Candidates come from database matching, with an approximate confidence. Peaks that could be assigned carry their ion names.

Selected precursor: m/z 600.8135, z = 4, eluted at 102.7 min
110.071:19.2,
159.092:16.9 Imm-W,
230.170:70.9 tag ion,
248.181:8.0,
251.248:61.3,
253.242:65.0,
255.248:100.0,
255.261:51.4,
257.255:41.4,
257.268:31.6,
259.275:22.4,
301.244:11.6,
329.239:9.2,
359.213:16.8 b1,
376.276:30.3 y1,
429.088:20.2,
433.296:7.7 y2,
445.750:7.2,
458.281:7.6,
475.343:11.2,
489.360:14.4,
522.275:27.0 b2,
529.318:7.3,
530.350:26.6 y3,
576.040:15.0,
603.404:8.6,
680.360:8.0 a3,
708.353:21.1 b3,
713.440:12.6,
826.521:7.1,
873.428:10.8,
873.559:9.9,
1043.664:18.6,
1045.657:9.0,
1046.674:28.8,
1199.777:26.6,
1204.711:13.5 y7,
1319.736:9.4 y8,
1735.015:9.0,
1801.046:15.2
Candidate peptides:
* (+229.16)-EYWMNQDGEMK(+229.16)PGK(+229.16) (99%)
Monoisotopic mass: 2399.2222 Da | Precursor error: +1.1 ppm | Matched intensity: 27% | Backbone bonds with an ion: 8 of 13 | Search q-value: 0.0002 | From protein: Activated RNA polymerase II transcriptional coactivator p15 (A0A3Q2GQN5) | Location: 131-144 | Taxon: Cyprinodon variegatus | Order taken from the database: M4-Q6, G8-K11

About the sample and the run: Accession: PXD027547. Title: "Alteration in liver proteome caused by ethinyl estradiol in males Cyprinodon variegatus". Sample source (organism): Cyprinodon variegatus. Conditions of this sample: run type: fraction series; material: liver; sex: male; TMT mix: 5 ethinyl estradiol 100 ng/L pools and 5 solvent control (DMSO) pools; time: 7 days exposure. The proteins had been digested by trypsin. Instrument = LTQ Orbitrap Elite.